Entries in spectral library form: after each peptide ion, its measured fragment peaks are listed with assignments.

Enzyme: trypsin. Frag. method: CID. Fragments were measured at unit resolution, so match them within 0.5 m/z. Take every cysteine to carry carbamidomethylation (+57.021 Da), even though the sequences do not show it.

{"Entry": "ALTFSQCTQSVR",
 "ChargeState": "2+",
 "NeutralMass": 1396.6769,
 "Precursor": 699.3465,
 "m_z": [361.2, 387.0, 415.2, 440.2, 487.5, 488.2, 489.2, 490.1, 500.2, 556.8, 566.8, 571.2, 590.4, 598.4, 607.4, 616.3, 617.3, 627.1, 628.3, 630.0, 636.4, 640.4, 643.3, 644.9, 646.0, 647.1, 648.4, 658.0, 659.2, 663.2, 664.1, 665.4, 667.5, 668.4, 670.3, 672.1, 673.2, 677.5, 679.1, 681.4, 682.3, 683.1, 686.9, 689.0, 690.1, 690.9, 729.3, 750.3, 783.3, 828.4, 854.6, 855.5, 878.4, 879.4, 941.2, 942.0, 956.5, 965.5, 966.4, 1019.4, 1037.4, 1038.5, 1112.6, 1223.6],
 "height": [17, 9, 14, 12, 10, 8, 17, 9, 19, 20, 13, 21, 7, 23, 62, 25, 11, 8, 20, 7, 8, 9, 11, 11, 23, 22, 14, 11, 14, 11, 34, 9, 9, 9, 18, 12, 16, 11, 16, 68, 44, 9, 13, 19, 82, 100, 21, 21, 8, 11, 14, 8, 15, 11, 33, 16, 18, 50, 15, 9, 14, 9, 17, 14],
 "annotation": ["y(3)+", "", "b(4)-H2O+", "", "", "", "y(4)+", "", "", "y(9)++", "", "", "y(5)+", "", "y(10)++", "", "", "", "", "", "", "", "", "", "", "", "b(6)+", "", "", "", "y(11)++", "", "", "", "", "", "", "", "", "", "", "", "", "", "precursor-H2O++", "", "", "y(6)+", "", "", "", "", "y(7)+", "y(7)+ isotope", "", "", "", "y(8)+", "y(8)+ isotope", "b(9)-H2O+", "b(9)+", "b(9)+ isotope", "y(9)+", "b(11)+"]}
Probability: 99%